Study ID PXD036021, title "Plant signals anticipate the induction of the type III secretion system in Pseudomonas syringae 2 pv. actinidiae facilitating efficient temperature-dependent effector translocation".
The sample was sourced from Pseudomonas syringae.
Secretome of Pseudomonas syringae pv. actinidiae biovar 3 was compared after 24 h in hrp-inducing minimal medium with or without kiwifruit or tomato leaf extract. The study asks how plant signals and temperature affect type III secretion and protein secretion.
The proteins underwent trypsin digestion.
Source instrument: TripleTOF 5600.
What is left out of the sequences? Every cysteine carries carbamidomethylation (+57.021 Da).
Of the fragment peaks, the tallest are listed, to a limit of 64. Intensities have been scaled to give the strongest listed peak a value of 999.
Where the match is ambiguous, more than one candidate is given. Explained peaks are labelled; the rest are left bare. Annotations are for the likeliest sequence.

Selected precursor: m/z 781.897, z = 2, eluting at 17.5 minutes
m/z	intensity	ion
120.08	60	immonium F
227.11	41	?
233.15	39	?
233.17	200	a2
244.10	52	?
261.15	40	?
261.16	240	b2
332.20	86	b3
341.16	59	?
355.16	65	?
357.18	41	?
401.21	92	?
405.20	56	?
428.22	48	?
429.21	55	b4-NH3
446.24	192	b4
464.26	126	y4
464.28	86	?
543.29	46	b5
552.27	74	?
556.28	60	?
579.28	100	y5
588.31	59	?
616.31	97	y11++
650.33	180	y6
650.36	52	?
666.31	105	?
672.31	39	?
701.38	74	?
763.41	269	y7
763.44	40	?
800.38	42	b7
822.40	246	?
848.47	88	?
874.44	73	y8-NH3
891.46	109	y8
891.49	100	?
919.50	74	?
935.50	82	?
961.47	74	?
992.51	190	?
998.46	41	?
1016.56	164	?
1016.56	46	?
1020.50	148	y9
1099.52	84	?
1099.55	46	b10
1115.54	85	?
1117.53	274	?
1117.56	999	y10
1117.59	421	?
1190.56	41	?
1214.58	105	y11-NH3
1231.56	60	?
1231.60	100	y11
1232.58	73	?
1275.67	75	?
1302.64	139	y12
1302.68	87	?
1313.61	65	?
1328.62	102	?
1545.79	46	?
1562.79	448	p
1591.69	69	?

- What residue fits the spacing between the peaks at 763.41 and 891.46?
  A residue mass of 128.06, that of glutamine (Q), matches the observed gap of 128.05.

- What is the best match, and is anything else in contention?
  #1 FLANPEQLADAFAR (confidence 99%)

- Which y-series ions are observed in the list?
  y4, y5, y6, y7, y8, y9, y10, y11 and y12.

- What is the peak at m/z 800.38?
  The signal at m/z 800.38 corresponds to b7, namely the first 7 residues (FLANPEQ), charge 1+.